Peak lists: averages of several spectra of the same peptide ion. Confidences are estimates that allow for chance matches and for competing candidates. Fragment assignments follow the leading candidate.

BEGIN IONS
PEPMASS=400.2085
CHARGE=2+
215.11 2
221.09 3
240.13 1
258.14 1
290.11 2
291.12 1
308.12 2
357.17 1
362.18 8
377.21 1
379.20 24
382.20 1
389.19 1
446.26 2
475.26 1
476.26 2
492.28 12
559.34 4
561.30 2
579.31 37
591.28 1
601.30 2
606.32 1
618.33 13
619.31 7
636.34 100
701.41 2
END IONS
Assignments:
y2-NH3: 215.11
b2: 221.09
internal GSI-H2O: 240.13
internal GSI: 258.14
b3-H2O: 290.11
b3: 308.12
y3-NH3: 362.18
y3: 379.20
y4-NH3: 475.26
y4: 492.28
y5-H2O: 561.30
y5: 579.31
y6-H2O: 618.33
y6-NH3: 619.31
y6: 636.34
Leading candidate: YGSIFGR
Reliability: 99%
Modified residues: none
Chemical formula: C37H54N10O10
Cleavages seen: 4 of 6
Source protein: NADP-dependent malic enzyme, chloroplastic (MOD1, P16243)
Taxon: Zea mays

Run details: In terms of species, the sample is from Zea mays. Fragmentation used: CID.